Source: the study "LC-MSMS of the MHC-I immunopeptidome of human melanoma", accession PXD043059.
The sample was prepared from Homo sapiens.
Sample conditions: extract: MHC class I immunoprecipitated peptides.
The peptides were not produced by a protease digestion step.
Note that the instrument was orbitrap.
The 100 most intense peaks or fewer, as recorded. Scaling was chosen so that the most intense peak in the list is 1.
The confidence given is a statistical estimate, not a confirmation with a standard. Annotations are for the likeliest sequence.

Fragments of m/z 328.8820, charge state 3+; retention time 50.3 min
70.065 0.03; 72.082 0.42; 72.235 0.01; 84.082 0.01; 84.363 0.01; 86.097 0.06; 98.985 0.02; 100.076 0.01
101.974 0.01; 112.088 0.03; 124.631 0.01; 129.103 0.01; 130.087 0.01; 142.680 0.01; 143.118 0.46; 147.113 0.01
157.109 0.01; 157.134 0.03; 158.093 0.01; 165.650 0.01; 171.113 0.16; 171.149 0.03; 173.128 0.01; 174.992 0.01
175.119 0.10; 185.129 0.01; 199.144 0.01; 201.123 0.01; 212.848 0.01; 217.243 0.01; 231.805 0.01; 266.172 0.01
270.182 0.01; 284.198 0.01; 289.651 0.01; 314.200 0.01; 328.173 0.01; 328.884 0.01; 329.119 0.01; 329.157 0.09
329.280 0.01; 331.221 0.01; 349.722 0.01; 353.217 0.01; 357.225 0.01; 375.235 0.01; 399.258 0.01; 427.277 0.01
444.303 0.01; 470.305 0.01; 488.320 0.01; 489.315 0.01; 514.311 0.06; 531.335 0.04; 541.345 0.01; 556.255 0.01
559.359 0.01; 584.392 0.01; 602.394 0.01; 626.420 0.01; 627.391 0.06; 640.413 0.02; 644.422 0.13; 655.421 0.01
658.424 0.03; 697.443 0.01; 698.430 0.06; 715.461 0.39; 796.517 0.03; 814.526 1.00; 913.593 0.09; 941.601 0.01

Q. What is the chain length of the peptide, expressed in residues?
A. Length: 9 residues.

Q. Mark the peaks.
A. y1 +R 175.119; y2 +R 331.221; y3 +L 444.303; y4 +S 531.335; y4²⁺ 266.172; y5 +L 644.422; y6 +A 715.461; y7 +V 814.526; y8 +V 913.593; b2 +AV 171.113; b3 +V 270.182; y1-H2O 157.109; y1-NH3 158.093; y3-NH3 427.277; y4-NH3 514.311; y5-NH3 627.391; y5-NH3²⁺ 314.200; y6-H2O 697.443; y6-NH3 698.430; y6-NH3²⁺ 349.722; y7-H2O 796.517; y7-NH3²⁺ 399.258; a2 143.118; precursor³⁺ 328.884; int(AL-CO) 157.134; int(VV-CO) 171.149; int(LS-CO) 173.128; int(AL) 185.129; int(VV) 199.144; int(LS) 201.123; int(VAL) 284.198; int(SLR) 357.225; imm(V) 72.082; imm(L/I) 86.097; imm(R-NH3) 112.088

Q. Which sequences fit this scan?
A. AVVALSLRR
Reliability: 99%

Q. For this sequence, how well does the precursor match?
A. Against the calculated m/z of 328.8819, the error is +0.2 ppm.